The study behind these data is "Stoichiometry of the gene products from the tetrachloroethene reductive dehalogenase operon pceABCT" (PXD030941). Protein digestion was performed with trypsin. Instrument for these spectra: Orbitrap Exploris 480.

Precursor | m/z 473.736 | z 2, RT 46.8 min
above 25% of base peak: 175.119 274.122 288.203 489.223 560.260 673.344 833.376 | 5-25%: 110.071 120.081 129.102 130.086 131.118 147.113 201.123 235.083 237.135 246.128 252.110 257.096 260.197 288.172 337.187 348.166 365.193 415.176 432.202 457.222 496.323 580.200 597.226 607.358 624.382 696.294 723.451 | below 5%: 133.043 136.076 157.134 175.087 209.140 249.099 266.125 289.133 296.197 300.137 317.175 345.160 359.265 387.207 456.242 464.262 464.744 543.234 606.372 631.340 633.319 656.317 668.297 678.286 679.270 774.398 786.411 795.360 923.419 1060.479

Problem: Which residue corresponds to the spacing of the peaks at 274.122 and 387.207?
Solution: A difference of 113.085 is observed; it matches leucine or isoleucine (L/I), residue mass 113.084.

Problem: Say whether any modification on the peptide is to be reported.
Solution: Yes, specifically carbamidomethylation on C2 and carbamidomethylation on C7.

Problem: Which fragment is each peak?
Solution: 175.119 (y1 +R), 432.202 (y3 +PC[Carbamidomethyl]), 489.223 (y4 +G), 560.260 (y5 +A), 673.344 (y6 +L), 833.376 (y7 +C[Carbamidomethyl]), 274.122 (b2 +IC[Carbamidomethyl]), 387.207 (b3 +L), 415.176 (y3-NH3), 543.234 (y5-NH3), 656.317 (y6-NH3), 246.128 (a2), 345.160 (internal C[Carbamidomethyl]LA), 133.043 (Imm-C(cam))

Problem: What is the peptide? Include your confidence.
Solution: IC[Carbamidomethyl]LAGPC[Carbamidomethyl]R
Reliability: 99%
Looks chimeric with: NHTEDVVQHVLK, 3+, precursor 473.58. Ions: 147.113 (y1), 252.110 (b2), 260.197 (y2), 359.265 (y3), 496.323 (y4), 597.226 (b5), 624.382 (y5), 696.294 (b6), 723.451 (y6), 795.360 (b7), 923.419 (b8), 1060.479 (b9)